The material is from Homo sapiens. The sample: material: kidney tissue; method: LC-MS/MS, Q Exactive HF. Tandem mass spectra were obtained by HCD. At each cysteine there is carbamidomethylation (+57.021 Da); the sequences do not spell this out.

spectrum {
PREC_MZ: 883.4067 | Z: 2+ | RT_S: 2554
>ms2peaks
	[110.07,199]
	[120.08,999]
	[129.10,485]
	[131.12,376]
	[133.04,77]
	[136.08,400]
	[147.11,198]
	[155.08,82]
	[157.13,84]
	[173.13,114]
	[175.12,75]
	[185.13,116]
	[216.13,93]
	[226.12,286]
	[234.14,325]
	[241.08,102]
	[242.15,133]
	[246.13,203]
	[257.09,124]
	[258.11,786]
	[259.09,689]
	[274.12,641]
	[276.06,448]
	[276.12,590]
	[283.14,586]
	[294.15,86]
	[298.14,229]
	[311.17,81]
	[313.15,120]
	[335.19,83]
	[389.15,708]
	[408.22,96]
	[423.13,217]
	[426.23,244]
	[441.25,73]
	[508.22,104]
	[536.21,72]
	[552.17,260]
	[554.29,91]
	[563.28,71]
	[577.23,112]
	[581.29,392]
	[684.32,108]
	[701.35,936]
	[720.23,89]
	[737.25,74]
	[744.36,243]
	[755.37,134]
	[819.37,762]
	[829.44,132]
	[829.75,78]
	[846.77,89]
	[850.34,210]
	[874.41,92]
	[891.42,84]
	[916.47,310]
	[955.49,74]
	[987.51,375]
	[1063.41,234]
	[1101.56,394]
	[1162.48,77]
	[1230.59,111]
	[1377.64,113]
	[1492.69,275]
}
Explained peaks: {"imm(F)": 120.08, "imm(C(cam))": 133.04, "internal SK": 216.13, "internal PQ": 226.12, "internal IQ": 242.15, "a2": 246.13, "y2-18": 258.11, "y2-17": 259.09, "b2": 274.12, "internal CD": 276.06, "y2": 276.12, "internal PQS": 313.15, "b3": 389.15, "internal CDF": 423.13, "internal PQSI": 426.23, "internal SKPQ": 441.25, "a4": 508.22, "b4": 536.21, "internal CDFE": 552.17, "internal PQSIQ": 554.29, "y6-17": 684.32, "y6": 701.35, "y7": 829.44, "b7": 850.34, "y8": 916.47, "y9": 987.51, "y10": 1101.56, "y11": 1230.59, "y13": 1492.69}
First choice: ICDFENASKPQSIQE [0.99]
Mods: only the fixed ones
Chemical formula: C74H116N20O28S
Calculated monoisotopic mass: 1764.7989 Da
Precursor error: -0.0 ppm